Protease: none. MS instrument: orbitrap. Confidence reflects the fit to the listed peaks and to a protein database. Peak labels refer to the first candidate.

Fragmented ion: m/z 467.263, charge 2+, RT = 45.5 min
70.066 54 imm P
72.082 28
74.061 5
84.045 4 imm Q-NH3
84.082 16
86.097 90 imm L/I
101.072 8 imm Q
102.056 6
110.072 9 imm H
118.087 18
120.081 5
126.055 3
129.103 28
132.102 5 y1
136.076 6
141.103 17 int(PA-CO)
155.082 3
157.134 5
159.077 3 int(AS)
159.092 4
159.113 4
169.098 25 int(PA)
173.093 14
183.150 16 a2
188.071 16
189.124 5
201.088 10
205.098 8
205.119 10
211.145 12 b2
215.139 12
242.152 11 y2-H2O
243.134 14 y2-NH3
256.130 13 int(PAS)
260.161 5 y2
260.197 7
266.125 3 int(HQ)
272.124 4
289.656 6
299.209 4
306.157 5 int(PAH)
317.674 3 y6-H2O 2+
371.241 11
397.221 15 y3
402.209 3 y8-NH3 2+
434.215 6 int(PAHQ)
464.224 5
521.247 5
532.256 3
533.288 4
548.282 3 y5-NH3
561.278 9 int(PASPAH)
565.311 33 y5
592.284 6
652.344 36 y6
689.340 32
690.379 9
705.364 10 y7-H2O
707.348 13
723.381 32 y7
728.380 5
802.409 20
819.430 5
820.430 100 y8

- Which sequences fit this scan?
  #1 LPASPAHQL (confidence 99%)

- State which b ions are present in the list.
  b2.